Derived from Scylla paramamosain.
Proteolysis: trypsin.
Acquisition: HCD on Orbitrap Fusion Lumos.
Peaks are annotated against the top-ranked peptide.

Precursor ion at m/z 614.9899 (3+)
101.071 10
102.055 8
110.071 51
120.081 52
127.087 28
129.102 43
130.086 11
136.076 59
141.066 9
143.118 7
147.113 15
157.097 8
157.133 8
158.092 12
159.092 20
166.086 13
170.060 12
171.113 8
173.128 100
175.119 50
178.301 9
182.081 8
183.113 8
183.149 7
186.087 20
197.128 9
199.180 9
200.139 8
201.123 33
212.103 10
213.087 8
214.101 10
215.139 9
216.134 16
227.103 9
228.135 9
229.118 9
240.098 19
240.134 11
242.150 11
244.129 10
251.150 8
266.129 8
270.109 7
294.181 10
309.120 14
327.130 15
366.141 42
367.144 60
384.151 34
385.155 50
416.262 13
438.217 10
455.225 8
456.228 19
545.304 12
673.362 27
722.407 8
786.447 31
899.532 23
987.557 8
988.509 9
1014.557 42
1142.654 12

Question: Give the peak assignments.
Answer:
  175.119 y1 +R
  416.262 y3 +IQ
  545.304 y4 +E
  673.362 y5 +Q
  786.447 y6 +L
  899.532 y7 +I
  1014.557 y8 +D
  1142.654 y9 +K
  201.123 b2 +SI
  158.092 y1-NH3
  183.113 b2-H2O
  173.128 a2
  101.071 Q immonium
  102.055 E immonium

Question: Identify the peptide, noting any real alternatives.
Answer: SIANADEKDILQEIQR [0.99]

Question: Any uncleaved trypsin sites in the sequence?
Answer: 1 missed, following K8.

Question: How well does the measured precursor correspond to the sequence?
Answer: The calculated m/z equals 614.9900; accordingly, the error equals -0.2 ppm.